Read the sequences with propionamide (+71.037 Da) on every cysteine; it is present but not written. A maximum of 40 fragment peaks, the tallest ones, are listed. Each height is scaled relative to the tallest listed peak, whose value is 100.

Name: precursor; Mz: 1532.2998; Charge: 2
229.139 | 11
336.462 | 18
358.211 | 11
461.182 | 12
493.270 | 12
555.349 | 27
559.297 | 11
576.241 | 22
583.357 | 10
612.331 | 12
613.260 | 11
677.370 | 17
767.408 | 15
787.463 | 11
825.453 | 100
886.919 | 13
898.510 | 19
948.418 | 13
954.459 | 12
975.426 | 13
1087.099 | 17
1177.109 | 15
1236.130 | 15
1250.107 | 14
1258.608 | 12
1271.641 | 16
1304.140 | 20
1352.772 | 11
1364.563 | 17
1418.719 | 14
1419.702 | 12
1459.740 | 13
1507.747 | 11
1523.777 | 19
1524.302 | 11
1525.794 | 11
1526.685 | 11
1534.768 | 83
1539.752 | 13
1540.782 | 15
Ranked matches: unknown

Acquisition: Derived from Homo sapiens. Digestion was done with trypsin. The data come from timsTOF Pro.